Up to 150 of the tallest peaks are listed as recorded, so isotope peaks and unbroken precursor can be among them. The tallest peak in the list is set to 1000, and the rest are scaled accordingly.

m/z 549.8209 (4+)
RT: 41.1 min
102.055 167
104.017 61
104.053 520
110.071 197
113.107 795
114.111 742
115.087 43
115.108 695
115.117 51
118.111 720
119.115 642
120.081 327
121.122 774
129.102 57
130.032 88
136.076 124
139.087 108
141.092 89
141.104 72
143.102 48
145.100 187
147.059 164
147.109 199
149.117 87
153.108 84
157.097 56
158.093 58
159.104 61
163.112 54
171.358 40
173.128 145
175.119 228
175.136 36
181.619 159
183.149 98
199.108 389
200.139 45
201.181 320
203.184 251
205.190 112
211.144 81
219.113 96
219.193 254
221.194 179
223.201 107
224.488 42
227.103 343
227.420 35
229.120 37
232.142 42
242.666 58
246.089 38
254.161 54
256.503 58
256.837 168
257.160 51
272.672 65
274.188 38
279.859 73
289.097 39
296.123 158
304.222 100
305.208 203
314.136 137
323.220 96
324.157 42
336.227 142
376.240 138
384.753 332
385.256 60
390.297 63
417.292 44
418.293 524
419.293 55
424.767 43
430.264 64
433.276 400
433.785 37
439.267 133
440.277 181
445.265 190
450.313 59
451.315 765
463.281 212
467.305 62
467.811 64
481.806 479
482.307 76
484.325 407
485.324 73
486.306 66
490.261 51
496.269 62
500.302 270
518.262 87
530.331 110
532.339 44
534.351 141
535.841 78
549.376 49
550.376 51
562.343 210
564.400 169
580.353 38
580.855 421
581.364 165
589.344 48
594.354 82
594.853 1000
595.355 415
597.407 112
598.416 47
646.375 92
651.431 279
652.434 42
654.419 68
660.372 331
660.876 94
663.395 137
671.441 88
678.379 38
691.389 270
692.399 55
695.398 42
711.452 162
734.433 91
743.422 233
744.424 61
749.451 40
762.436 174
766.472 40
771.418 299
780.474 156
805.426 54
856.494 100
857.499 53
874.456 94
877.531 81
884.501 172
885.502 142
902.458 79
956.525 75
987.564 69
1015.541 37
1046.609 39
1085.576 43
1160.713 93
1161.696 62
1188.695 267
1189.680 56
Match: [+304.2054]-LPRPPPPEMPESLK[+304.2054]
Match probability: 99%
Theoretical neutral mass: 2195.2598 Da
Precursor mass error: -2.4 ppm
Backbone bonds with an ion: 12 of 13
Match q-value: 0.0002
Protein: Solute carrier family 25 member 3 (SLC25A3, A0A452G9E1)
Order not fixed by the main ion series: P2-R3
What each peak is: 451.32 y1 | 564.40 y2 | 651.43 y3 | 780.47 y4 | 877.53 y5 | 439.27 y5++ | 418.29 b1 | 671.44 b3 | 336.23 b3++ | 384.75 b4++ | 433.28 b5++ | 481.81 b6++ | 530.33 b7++ | 1188.70 b8 | 594.85 b8++ | 660.37 b9++ | 274.19 y2-NH3++ | 430.26 y5-H2O++ | 496.27 y6-NH3++ | 654.42 b3-NH3 | 376.24 b4-NH3++ | 424.77 b5-NH3++ | 390.30 a1 | 102.06 immonium E | 104.05 immonium M | 305.21 cleaved tag | 113.11 tag reporter | 114.11 tag reporter | 115.11 tag reporter | 115.12 tag reporter | 118.11 tag reporter | 119.12 tag reporter | 121.12 tag reporter | 385.26 b4++ isotope | 419.29 b1 isotope | 482.31 b6++ isotope | 595.36 b8++ isotope | 652.43 y3 isotope | 660.88 b9++ isotope

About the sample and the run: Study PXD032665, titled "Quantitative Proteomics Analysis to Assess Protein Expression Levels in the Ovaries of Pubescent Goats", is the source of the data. Sample source (organism): Capra hircus. Sample details: strain: Anhui white goat; material: ovary; itraq mix: prepubertal and pubertal ovaries. The peptides come from proteins digested with trypsin. Which instrument? Q Exactive HF.